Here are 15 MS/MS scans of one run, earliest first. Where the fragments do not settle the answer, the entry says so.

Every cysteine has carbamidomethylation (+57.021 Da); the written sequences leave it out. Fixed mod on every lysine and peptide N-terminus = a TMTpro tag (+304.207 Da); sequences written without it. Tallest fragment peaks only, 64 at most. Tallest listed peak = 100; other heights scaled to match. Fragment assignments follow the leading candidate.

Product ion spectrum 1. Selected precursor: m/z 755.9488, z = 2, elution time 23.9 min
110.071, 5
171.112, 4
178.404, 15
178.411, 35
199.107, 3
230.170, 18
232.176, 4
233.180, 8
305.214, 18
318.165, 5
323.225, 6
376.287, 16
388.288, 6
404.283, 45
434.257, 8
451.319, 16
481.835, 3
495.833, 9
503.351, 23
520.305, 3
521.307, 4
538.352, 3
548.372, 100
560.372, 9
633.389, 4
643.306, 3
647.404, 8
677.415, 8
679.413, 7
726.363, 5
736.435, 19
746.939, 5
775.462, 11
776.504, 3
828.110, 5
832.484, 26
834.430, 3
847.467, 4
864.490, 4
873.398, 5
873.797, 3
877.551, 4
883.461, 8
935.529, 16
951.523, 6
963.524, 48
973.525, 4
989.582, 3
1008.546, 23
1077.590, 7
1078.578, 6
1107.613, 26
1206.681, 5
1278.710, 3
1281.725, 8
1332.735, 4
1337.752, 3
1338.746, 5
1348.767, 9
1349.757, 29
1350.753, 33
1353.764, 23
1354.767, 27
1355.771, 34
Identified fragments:
548.37	y2
963.52	b7
404.28	b1
832.48	b6
1107.61	y8
503.35	b2
1008.55	y7
736.44	y4
305.21	tag ion
376.29	a1
451.32	y1
935.53	a7
775.46	b5
560.37	b3
647.40	b4
679.41	y3
951.52	y6
746.94	precursor-H2O++
864.49	y5
847.47	y5-NH3
ID: VVGSQGMPK
Confidence: secure
Chemical formula: C54[13C]14H117N13[15N]4O18S | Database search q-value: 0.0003 | Precursor neutral mass: 1509.883 Da | Order not fixed by the main ion series: none

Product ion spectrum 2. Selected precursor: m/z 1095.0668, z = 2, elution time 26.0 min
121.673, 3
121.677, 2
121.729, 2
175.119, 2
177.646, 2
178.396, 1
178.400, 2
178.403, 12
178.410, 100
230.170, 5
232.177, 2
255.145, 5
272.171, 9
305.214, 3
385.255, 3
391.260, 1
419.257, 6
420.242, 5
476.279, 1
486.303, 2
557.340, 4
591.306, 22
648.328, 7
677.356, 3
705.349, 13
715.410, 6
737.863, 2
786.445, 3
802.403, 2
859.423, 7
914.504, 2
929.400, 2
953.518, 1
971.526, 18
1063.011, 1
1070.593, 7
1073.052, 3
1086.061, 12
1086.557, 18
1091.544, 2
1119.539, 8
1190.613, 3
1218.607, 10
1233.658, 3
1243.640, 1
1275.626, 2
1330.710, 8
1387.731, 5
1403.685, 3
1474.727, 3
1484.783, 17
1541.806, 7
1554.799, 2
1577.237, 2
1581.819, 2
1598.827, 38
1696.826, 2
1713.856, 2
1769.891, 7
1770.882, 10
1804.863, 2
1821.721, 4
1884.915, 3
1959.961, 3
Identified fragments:
1598.83	y17
591.31	b3
1086.56	precursor-NH3++
971.53	y10
1484.78	y15
705.35	b5
1086.06	precursor-H2O++
1770.88	y19
1218.61	b10
272.17	y2
1330.71	y13
1119.54	b9
1541.81	y16
1070.59	y11
859.42	b7
648.33	b4
419.26	b1
715.41	y7
255.15	y2-NH3
1387.73	y14
557.34	y5
1190.61	a10
786.45	y8
1233.66	y12
677.36	a5
305.21	tag ion
1474.73	b13
385.26	y3
1403.69	b12
175.12	y1
1091.54	a9
1713.86	y18
802.40	b6
914.50	y9
486.30	y4
1275.63	b11
1804.86	b17
1696.83	y18-NH3
953.52	y10-H2O
476.28	b2
391.26	a1
ID: NGN[+0.9840]GGPGPYVGQAGTATLPR
Confidence: secure
Chemical formula: C88[13C]7H150N26[15N]2O31 | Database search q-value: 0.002 | Precursor neutral mass: 2188.119 Da | Order not fixed by the main ion series: G14-T15

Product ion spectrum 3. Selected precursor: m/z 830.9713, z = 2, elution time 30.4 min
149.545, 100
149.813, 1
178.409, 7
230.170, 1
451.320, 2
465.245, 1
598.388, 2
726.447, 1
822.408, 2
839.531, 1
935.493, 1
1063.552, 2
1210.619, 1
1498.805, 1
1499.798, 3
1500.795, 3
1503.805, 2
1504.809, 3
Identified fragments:
1063.55	b7
451.32	y1
598.39	y2
822.41	b5
935.49	b6
726.45	y3
465.25	b1
1210.62	b8
839.53	y4
ID: CAGQTLQFK
Confidence: probable
Chemical formula: C61[13C]14H123N15[15N]4O20S | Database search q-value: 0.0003 | Precursor neutral mass: 1659.928 Da | Order not fixed by the main ion series: A2-T5

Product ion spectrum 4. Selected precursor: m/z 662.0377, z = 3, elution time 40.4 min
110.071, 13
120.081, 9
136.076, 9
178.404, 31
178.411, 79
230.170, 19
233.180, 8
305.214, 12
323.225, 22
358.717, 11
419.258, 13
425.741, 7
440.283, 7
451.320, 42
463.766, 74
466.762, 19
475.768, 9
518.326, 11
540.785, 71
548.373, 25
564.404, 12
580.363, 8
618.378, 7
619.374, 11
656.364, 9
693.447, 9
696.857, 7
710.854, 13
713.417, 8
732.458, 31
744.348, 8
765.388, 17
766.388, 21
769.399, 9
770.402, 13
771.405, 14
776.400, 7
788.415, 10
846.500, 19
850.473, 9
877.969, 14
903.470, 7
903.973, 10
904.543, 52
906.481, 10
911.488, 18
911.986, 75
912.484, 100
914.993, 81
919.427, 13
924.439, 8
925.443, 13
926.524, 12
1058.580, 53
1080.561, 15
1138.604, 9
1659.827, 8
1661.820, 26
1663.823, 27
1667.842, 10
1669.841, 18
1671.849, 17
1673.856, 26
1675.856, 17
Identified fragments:
904.54	y5
451.32	y1
732.46	b4
846.50	b5
1080.56	b7
419.26	b1
564.40	y2
305.21	tag ion
926.52	b6-NH3
619.37	b3
518.33	b2
656.36	precursor-NH3+++
693.45	y3
1138.60	y7
ID: NVTLNPDPNEIK with a sodium ion in place of a proton (+21.982 Da); the site is not settled
Confidence: probable
Precursor neutral mass: 1983.091 Da

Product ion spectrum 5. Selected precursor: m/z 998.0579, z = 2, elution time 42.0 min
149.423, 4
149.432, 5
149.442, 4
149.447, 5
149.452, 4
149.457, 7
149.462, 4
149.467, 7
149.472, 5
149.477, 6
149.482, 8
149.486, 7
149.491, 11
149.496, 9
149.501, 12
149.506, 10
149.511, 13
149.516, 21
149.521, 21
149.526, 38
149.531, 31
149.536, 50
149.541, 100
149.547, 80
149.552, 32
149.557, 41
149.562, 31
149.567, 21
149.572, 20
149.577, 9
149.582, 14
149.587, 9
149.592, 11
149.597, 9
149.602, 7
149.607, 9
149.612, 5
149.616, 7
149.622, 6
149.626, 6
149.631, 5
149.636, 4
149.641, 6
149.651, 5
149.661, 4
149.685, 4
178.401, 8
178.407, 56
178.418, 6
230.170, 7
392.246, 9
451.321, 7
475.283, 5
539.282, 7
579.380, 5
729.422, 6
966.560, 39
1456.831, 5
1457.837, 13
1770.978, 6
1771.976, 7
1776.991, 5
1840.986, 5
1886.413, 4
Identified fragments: none
ID: none found
Precursor neutral mass: 1994.101 Da

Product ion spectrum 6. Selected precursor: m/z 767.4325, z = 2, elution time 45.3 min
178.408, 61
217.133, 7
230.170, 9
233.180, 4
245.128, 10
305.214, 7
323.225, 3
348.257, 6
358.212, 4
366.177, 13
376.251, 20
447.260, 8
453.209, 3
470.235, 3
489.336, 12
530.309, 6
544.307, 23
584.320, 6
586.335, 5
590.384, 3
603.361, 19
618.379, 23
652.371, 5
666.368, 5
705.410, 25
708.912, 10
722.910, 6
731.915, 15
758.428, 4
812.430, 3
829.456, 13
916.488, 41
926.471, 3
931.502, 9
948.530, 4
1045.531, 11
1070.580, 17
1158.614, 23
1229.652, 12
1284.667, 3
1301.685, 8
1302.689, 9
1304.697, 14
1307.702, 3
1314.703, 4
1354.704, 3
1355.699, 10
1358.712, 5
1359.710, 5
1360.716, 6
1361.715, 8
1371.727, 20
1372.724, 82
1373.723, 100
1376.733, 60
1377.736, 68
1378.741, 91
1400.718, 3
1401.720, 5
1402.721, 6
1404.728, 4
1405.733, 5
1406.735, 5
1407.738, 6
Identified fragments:
916.49	y8
705.41	b4
1158.61	y10
544.31	b7++
618.38	b3
376.25	b1
603.36	y5
1070.58	b7-NH3
829.46	y7
489.34	b2
1045.53	y9
931.50	b6
447.26	y4
305.21	tag ion
348.26	a1
722.91	b10++
584.32	b8-NH3++
666.37	b9++
586.34	y5-NH3
358.21	internal PFL
758.43	precursor-H2O++
1314.70	b9-NH3
470.24	internal SPER
590.38	a3
812.43	y7-NH3
ID: ALESPERPFLA
Confidence: secure
Chemical formula: C64[13C]7H113N15[15N]2O20 | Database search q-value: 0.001 | Precursor neutral mass: 1532.850 Da | Order not fixed by the main ion series: P5-E6, P8-F9

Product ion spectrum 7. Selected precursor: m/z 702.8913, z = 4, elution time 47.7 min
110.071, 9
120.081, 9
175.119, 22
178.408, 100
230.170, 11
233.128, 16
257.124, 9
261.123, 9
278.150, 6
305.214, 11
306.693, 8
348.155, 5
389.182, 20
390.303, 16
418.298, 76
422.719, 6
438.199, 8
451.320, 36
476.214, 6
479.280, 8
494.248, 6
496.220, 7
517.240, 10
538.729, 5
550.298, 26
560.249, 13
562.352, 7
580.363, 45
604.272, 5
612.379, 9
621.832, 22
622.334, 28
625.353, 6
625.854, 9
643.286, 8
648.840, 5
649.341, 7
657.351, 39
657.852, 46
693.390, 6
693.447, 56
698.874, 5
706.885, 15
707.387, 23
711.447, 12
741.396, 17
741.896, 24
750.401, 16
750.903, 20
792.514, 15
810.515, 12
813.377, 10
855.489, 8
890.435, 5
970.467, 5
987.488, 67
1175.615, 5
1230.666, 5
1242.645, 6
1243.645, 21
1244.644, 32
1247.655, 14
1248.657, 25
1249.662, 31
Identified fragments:
418.30	b1
693.45	y3
657.85	b10++ iso1
580.36	y2
657.35	b10++
451.32	y1
622.33	b9++ iso1
741.90	b12-H2O++ iso1
707.39	b11++ iso1
621.83	b9++
389.18	internal PYQ
750.90	b12++ iso1
741.40	b12-H2O++
750.40	b12++
390.30	a1
706.89	b11++
792.51	y4
810.52	b5
711.45	b4
305.21	tag ion
517.24	internal PYQQ
612.38	b3
110.07	H immonium
306.69	b3++
479.28	b6++
649.34	b10-NH3++ iso1
562.35	y2-H2O
476.21	internal SPYQ
648.84	b10-NH3++
348.16	internal SPY
ID: LGHVVM[+15.9949]GNNAVSPYQQVIEK with an M+1 precursor
Confidence: secure
Chemical formula: C112[13C]14H205N29[15N]4O36S | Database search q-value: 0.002 | Precursor neutral mass: 2807.536 Da (M+1 peak) | Order not fixed by the main ion series: G2-H3, G7-N9, P13-Q16

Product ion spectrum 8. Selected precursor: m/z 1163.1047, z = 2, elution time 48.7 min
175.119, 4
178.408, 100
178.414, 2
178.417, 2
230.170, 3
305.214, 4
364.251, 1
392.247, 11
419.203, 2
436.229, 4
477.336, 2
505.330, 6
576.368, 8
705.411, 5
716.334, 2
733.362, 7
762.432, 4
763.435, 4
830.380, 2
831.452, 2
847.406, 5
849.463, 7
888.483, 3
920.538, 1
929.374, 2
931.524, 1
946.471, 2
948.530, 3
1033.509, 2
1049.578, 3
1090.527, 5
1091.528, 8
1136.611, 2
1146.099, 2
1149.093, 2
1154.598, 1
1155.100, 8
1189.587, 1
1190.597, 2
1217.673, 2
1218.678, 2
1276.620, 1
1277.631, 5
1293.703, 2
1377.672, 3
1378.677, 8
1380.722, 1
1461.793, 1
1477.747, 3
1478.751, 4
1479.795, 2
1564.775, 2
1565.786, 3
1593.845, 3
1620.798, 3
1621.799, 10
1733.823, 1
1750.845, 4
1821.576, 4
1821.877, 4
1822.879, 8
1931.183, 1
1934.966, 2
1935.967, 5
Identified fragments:
392.25	b1
576.37	b3
849.46	b6
733.36	y6
505.33	b2
1090.53	y10
705.41	b4
847.41	y7
436.23	y3
305.21	tag ion
175.12	y1
762.43	b5
948.53	b7
1620.80	y16
1049.58	b8
1377.67	y13
1218.68	b10-H2O iso1
830.38	y7-NH3
1033.51	y9
477.34	a2
1190.60	y11 iso1
1217.67	b10-H2O
1136.61	b9
946.47	y8
419.20	y3-NH3
831.45	b6-H2O
716.33	y6-NH3
1276.62	y12
1154.60	precursor-NH3++
1189.59	y11
364.25	a1
920.54	a7
ID: SLAEGSVTSVGSVNPAENFR
Confidence: secure
Chemical formula: C93[13C]7H162N26[15N]2O35 | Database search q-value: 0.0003 | Precursor neutral mass: 2324.195 Da | Order not fixed by the main ion series: P15-E17, N18-F19

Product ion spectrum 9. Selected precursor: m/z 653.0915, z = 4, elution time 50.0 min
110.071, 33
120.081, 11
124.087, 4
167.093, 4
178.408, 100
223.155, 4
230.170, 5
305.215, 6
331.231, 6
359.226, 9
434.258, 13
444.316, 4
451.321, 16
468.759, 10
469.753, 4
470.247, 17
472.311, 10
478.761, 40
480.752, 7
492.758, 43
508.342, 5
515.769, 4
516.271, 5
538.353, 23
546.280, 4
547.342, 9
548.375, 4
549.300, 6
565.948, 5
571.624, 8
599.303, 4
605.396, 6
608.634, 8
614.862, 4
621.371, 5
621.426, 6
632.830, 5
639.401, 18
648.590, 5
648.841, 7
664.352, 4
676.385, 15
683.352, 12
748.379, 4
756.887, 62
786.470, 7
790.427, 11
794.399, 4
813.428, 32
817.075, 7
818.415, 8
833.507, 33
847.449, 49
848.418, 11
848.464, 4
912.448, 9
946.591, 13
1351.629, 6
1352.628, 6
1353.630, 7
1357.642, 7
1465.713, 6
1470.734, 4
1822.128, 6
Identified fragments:
756.89	y10++
847.45	b5
492.76	b6++
110.07	H immonium
813.43	y11++
538.35	y2
639.40	y3
451.32	y1
676.39	b3
434.26	b1
683.35	y9++
790.43	b4
120.08	F immonium
848.42	b12++
912.45	b13++
547.34	b2
648.84	precursor-NH3++++
786.47	y4
549.30	b7++
305.22	tag ion
632.83	y8++
648.59	precursor-H2O++++
748.38	y10-NH3++
664.35	b9-H2O++
ID: EIENGHIFTVNDQFTSK + a sodium ion in place of a proton (+21.982 Da) (site open)
Confidence: probable
Precursor neutral mass: 2608.337 Da

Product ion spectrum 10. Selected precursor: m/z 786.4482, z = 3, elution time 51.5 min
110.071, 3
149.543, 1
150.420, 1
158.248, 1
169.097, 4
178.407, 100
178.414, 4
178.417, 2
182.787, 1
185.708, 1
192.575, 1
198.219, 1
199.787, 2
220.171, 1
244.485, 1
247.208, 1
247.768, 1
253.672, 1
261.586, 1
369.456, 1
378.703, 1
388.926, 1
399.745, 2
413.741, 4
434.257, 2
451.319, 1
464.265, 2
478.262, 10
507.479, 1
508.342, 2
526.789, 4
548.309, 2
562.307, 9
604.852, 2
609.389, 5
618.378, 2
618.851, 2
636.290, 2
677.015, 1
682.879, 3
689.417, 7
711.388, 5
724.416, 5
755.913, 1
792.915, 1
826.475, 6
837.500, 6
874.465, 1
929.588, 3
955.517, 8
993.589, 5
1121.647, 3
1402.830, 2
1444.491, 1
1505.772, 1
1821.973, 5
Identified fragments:
478.26	b6++
562.31	b8++
955.52	b6
689.42	b4
837.50	y5
826.48	b5
993.59	y7
711.39	b11++
609.39	y3
724.42	y4
526.79	b7++
413.74	b5++
682.88	b10++
110.07	H immonium
1121.65	y8
434.26	b1
508.34	y2
1402.83	y11
618.38	b3
618.85	b9++
451.32	y1
ID: ELAAHEPAIQGVLDTGK
Confidence: secure
Chemical formula: C92[13C]14H175N23[15N]4O32 | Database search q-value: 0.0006 | Precursor neutral mass: 2356.323 Da | Order not fixed by the main ion series: L2-A3

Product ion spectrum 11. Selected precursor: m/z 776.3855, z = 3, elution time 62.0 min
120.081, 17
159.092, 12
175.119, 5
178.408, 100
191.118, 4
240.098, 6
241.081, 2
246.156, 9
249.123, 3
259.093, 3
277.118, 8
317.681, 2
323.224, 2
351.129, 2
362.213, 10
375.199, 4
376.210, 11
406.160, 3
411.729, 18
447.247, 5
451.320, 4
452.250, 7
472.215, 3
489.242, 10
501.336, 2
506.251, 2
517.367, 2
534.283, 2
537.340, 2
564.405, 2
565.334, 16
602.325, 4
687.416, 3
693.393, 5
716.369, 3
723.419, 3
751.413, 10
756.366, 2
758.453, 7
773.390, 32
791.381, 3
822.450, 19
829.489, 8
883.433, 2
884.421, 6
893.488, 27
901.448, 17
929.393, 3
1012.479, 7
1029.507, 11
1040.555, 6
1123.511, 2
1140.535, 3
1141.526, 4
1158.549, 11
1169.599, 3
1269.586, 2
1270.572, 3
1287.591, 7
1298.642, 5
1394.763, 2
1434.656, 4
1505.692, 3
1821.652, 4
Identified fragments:
773.39	y7
893.49	b5
822.45	b4
120.08	F immonium
901.45	y8
565.33	b2
159.09	W immonium
1029.51	y9
1158.55	y10
751.41	b3
489.24	y4
246.16	y2
277.12	internal FE
829.49	b5-CH4SO
452.25	b1
1012.48	y9-NH3
758.45	b4-CH4SO
1287.59	y11
1040.56	b6
884.42	y8-NH3
1298.64	b8
175.12	y1
602.33	y5
1141.53	y10-NH3
375.20	y3
1434.66	y12
1270.57	y11-NH3
406.16	internal FEE
687.42	b3-CH4SO
1505.69	y13
1169.60	b7
1140.54	y10-H2O
472.22	y4-NH3
259.09	internal EE
249.12	internal FE-CO
716.37	y6
723.42	a3
241.08	internal EE-H2O
537.34	a2
506.25	y9-H2O++
1269.59	y11-H2O
501.34	b2-CH4SO
756.37	y7-NH3
883.43	y8-H2O
ID: M[+15.9949]LWAAFEEQQGNINEAR
Confidence: secure
Chemical formula: C95[13C]7H156N26[15N]2O32S | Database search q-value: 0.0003 | Precursor neutral mass: 2326.135 Da | Order not fixed by the main ion series: none

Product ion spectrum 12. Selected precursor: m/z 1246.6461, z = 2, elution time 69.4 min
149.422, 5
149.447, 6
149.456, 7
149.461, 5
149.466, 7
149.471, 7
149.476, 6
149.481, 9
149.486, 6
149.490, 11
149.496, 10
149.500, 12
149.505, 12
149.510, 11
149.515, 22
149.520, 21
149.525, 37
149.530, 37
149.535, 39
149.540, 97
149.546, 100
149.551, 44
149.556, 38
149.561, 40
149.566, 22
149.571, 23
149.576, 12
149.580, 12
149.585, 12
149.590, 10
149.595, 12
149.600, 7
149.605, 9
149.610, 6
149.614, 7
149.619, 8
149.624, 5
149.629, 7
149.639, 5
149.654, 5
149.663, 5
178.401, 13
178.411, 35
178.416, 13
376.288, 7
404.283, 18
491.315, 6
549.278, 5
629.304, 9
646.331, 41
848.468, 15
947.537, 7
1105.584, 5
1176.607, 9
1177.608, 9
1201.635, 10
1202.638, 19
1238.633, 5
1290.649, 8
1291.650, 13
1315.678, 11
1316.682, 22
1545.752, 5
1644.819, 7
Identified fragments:
646.33	y5
1316.68	y11 iso1
1202.64	y10 iso1
404.28	b1
848.47	b5
1291.65	b9 iso1
1315.68	y11
1201.64	y10
1177.61	b8 iso1
629.30	y5-NH3
1176.61	b8
1290.65	b9
376.29	a1
947.54	b6
491.32	b2
549.28	y4
ID: VSLEDVNDNPPTFIPPNYR with an M+1 precursor
Confidence: probable
Chemical formula: C106[13C]7H172N26[15N]2O35 | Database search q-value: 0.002 | Precursor neutral mass: 2491.278 Da (M+1 peak) | Order not fixed by the main ion series: L3-D5, N7-D8, P10-I14, P16-R19

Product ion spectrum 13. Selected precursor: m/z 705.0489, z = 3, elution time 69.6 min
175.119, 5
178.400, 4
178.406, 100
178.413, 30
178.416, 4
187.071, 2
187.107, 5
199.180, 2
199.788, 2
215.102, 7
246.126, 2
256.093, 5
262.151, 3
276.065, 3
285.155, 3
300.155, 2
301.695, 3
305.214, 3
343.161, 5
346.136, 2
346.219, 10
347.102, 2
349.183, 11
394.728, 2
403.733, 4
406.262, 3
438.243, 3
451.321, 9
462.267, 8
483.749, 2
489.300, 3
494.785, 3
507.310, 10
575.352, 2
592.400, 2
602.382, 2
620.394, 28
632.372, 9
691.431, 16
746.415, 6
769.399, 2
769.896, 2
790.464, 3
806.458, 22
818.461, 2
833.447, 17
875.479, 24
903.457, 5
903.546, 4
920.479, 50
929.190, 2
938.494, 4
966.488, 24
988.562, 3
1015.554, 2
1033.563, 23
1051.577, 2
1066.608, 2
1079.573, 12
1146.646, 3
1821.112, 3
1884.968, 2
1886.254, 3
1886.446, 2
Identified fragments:
920.48	y9
620.39	b3
966.49	b6
1033.56	y10
806.46	b5
833.45	y8
691.43	b4
1079.57	b7
349.18	y3
507.31	b2
632.37	y6
462.27	y4
746.42	y7
903.46	y9-NH3
175.12	y1
938.49	a6
406.26	b1
305.21	tag ion
489.30	b2-H2O
262.15	y2
285.16	internal NGI
1146.65	y11
276.07	internal DC
1015.55	y10-H2O
1051.58	a7
346.14	internal SSNG
592.40	a3
187.07	internal AD
575.35	y5
602.38	b3-H2O
300.16	internal LAD
347.10	internal ADC
ID: TTLADCLISSNGIISSR with an M+1 precursor
Confidence: secure
Chemical formula: C82[13C]7H155N23[15N]2O31S | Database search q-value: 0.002 | Precursor neutral mass: 2112.125 Da (M+1 peak) | Order not fixed by the main ion series: none

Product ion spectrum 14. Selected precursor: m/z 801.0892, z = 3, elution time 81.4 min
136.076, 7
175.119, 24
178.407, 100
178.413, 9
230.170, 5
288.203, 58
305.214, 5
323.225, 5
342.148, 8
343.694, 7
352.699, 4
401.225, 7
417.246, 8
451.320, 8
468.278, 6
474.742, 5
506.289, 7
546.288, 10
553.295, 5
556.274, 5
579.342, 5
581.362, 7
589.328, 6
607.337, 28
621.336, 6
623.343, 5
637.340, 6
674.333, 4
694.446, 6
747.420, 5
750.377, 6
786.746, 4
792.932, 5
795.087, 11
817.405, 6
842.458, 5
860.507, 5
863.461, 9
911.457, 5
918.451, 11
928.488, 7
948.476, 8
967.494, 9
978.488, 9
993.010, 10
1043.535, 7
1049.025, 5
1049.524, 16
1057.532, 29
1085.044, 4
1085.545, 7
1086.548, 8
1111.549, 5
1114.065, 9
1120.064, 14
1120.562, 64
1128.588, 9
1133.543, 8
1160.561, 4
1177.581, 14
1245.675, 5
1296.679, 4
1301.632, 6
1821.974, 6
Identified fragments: none
ID: not identified
Precursor neutral mass: 2400.246 Da

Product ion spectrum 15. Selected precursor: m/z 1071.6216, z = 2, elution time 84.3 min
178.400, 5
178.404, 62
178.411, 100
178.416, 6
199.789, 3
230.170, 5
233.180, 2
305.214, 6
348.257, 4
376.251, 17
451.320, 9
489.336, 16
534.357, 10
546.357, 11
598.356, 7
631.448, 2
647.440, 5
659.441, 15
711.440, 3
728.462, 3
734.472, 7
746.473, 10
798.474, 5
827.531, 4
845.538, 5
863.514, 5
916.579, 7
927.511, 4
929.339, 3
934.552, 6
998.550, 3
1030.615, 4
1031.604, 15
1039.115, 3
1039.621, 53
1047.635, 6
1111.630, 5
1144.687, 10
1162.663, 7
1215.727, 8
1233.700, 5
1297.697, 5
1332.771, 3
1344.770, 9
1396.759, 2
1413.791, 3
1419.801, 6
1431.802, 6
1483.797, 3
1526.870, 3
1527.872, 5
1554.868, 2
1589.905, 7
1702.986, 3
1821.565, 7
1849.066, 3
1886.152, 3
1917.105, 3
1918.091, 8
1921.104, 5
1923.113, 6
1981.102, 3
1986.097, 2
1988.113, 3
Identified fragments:
1039.62	precursor-CH4SO++
376.25	b1
489.34	b2
1031.60	b8
659.44	b4
546.36	b3
534.36	y2-CH4SO
1144.69	b9
746.47	b5
451.32	y1
1344.77	b11
1215.73	b10
1589.91	y13-CH4SO
734.47	y4-CH4SO
1162.66	y8-CH4SO
916.58	b7
598.36	y2
1419.80	y11-CH4SO
934.55	y6-CH4SO
1047.64	y7-CH4SO
305.21	tag ion
1431.80	b12
863.51	y5-CH4SO
845.54	b6
1233.70	y9-CH4SO
798.47	y4
1111.63	y7
1297.70	y9
647.44	y3-CH4SO
1527.87	b13-H2O iso1
348.26	a1
827.53	b6-H2O
927.51	y5
1702.99	y14-CH4SO
1413.79	b12-H2O
728.46	b5-H2O
998.55	y6
1332.77	y10-CH4SO
1526.87	b13-H2O
1483.80	y11
711.44	y3
631.45	a4
1396.76	y10
ID: AIGLSVADLAESIM[+15.9949]K
Confidence: secure
Chemical formula: C82[13C]14H166N18[15N]4O29S | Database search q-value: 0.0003 | Precursor neutral mass: 2141.229 Da | Order not fixed by the main ion series: none

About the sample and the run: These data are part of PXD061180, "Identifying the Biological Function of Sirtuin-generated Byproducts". Sample organism: Homo sapiens. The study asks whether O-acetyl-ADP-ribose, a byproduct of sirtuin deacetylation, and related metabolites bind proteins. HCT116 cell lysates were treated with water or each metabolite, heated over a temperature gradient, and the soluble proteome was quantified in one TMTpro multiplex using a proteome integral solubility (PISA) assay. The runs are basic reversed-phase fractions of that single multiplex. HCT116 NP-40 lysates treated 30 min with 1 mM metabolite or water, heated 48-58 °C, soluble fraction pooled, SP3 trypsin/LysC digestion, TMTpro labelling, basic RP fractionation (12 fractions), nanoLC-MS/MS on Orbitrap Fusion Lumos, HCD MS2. The sample: strain: HCT116; material: cell lysate; extract: soluble fraction after 48-58 °C heat gradient; multiplexed treatments: water control, O-acetyl-ADP-ribose, ADP-ribose, nicotinamide, NAD, AMP (1 mM each). The protease used was trypsin. Instrument and fragmentation method: Orbitrap Fusion Lumos, HCD.